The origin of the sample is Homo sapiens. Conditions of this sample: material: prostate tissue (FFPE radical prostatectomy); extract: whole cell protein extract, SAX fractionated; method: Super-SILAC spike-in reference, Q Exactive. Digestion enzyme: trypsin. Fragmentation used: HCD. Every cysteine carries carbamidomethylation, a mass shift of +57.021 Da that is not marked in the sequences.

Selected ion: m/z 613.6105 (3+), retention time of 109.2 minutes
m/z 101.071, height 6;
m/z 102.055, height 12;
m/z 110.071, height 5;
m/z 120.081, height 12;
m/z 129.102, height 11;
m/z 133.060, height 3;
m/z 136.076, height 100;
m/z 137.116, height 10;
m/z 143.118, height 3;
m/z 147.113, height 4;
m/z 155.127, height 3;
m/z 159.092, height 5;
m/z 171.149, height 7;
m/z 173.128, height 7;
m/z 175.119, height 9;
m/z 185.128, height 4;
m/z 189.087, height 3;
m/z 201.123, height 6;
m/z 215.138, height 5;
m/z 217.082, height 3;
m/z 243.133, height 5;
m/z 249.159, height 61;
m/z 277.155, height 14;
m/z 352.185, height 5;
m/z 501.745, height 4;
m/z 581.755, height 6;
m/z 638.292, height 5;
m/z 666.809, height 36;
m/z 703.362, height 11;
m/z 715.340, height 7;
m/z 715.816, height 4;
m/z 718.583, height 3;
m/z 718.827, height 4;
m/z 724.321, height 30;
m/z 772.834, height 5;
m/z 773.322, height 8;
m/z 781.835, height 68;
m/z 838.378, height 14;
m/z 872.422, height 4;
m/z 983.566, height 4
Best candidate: YLDN[+0.9840]GLCSPDGEWRR, almost certain
Theoretical neutral mass: 1837.8053 Da; Precursor error: +2.3 ppm; Bond coverage: 9 of 14; Protein match: Alpha-L-iduronidase (IDUA, P35475); Location: 475-489; Species: Homo sapiens; Order taken from the database: S8-D10, G11-R14
Fragment matches:
m/z 175.119: y1
m/z 703.362: y5
m/z 352.185: y5(2+)
m/z 501.745: y8(2+)
m/z 581.755: y9(2+)
m/z 638.292: y10(2+)
m/z 666.809: y11(2+)
m/z 724.321: y12(2+)
m/z 781.835: y13(2+)
m/z 838.378: y14(2+)
m/z 277.155: b2
m/z 772.834: y13-18(2+)
m/z 773.322: y13-17(2+)
m/z 249.159: a2
m/z 102.055: imm E
m/z 136.076: imm Y
m/z 159.092: imm W